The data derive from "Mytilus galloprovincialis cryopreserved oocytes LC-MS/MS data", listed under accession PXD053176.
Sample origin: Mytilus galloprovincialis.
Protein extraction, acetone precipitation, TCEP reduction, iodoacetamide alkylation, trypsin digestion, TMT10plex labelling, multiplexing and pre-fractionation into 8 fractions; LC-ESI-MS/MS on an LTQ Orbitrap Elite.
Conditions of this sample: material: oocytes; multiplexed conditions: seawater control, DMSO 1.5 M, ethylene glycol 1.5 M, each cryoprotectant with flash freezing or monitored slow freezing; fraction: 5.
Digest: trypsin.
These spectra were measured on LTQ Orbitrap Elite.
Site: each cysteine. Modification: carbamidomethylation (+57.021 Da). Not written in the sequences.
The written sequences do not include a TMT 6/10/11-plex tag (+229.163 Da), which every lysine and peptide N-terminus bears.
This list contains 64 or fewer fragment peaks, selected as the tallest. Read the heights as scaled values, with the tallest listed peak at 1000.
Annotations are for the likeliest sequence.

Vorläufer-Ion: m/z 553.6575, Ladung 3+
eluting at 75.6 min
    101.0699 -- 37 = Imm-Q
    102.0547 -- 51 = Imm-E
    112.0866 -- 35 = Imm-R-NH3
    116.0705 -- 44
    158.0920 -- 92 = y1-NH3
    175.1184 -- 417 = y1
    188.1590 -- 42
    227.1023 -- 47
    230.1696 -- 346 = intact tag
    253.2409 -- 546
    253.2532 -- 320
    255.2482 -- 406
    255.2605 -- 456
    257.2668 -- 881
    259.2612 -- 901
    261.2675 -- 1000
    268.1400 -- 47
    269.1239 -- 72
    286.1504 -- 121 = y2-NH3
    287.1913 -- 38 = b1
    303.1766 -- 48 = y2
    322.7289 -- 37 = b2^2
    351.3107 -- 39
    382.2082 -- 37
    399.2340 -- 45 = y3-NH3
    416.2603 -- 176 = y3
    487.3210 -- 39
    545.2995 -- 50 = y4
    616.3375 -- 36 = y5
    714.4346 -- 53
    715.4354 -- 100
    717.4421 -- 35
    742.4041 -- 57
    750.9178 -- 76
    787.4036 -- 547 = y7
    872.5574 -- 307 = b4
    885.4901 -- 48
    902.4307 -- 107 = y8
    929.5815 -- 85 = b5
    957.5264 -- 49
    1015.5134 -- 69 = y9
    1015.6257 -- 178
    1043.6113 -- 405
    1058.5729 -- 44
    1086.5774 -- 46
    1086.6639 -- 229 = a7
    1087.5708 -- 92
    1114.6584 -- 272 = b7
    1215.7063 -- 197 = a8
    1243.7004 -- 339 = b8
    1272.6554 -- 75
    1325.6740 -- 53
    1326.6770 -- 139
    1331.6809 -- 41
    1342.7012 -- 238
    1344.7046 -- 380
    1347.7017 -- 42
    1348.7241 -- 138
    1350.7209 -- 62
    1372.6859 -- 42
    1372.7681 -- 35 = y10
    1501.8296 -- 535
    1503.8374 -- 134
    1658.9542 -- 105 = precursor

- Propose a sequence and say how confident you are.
  GKLDGNAELQR, probability 0.99